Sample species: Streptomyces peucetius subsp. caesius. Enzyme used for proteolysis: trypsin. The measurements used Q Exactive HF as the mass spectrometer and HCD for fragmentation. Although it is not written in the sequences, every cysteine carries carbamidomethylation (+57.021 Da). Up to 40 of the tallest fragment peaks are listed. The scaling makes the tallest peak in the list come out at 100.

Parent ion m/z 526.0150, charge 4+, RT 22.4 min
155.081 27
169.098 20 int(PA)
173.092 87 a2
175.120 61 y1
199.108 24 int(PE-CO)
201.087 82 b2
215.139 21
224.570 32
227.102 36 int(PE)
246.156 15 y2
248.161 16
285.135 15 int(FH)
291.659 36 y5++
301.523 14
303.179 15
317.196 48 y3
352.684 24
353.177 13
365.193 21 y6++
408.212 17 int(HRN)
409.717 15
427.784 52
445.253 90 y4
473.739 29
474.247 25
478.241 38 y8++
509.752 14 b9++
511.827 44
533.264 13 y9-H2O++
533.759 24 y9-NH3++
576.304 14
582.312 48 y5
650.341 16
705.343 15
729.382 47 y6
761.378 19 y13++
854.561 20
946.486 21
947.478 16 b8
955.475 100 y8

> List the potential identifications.
AELEHRNPAQPEFHQAAR
P(correct): 0.99
Other candidates: none

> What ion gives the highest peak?
Ion: y8. m/z: 955.475. Corresponds to the last 8 residues (PEFHQAAR), charge 1+.